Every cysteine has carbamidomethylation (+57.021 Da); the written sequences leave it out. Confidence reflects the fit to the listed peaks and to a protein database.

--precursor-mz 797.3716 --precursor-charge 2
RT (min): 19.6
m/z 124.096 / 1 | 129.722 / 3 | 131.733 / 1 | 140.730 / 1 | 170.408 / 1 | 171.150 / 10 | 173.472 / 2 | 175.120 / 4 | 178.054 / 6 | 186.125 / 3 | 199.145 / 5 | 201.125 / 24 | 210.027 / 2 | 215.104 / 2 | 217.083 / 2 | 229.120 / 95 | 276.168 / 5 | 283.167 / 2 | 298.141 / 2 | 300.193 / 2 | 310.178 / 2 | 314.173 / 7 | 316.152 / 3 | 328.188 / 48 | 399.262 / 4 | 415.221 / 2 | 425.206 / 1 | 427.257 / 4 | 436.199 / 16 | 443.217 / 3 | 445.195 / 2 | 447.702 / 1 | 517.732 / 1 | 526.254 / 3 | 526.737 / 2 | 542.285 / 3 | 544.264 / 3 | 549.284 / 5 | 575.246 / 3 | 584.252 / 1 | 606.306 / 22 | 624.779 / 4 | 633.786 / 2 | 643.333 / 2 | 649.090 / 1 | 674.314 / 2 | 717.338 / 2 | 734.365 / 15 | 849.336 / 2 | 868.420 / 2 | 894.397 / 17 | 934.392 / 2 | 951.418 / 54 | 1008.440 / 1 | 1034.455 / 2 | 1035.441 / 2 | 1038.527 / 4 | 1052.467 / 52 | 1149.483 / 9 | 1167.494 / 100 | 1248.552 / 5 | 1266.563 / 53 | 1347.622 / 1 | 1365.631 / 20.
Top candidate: VEVVDTGCQGLCTR, very strong, 99%
Formula: C63H108N20O24S2 | Calculated monoisotopic mass: 1592.7287 Da | Mass error: -0.0 ppm | Backbone bonds with an ion: 12 of 13 | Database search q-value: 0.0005 | Precursor neutral mass: 1592.729 Da | Stretches of unproven order: V1-E2
Peak assignments:
171.150 → internal VV-CO
175.120 → y1
199.145 → internal VV
201.125 → a2
215.104 → internal VD
217.083 → internal DT
229.120 → b2
276.168 → y2
298.141 → internal VDT-H2O
300.193 → a3
310.178 → b3-H2O
314.173 → internal VVD
316.152 → internal VDT
328.188 → b3
399.262 → a4
415.221 → internal VVDT
427.257 → b4
436.199 → y3
443.217 → internal EVVD
447.702 → y7++
517.732 → y9-H2O++
526.737 → y9++
542.285 → b5
549.284 → y4
575.246 → y10-H2O++
584.252 → y10++
606.306 → y5
624.779 → y11-H2O++
633.786 → y11++
643.333 → b6
674.314 → y12-H2O++
717.338 → y6-NH3
734.365 → y6
894.397 → y7
934.392 → y8-NH3
951.418 → y8
1034.455 → y9-H2O
1035.441 → y9-NH3
1052.467 → y9
1149.483 → y10-H2O
1167.494 → y10
1248.552 → y11-H2O
1266.563 → y11
1347.622 → y12-H2O
1365.631 → y12

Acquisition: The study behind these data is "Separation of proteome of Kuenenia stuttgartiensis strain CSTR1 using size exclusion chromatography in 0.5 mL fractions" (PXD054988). The specimen is from Candidatus Kuenenia stuttgartensis. The sample: run type: fraction series; strain: CSTR1; material: cell extract; extract: size exclusion fraction F17 (0.5 mL); fraction: F17. The proteins were cleaved with trypsin. MS/MS on Orbitrap Fusion, fragmentation by HCD.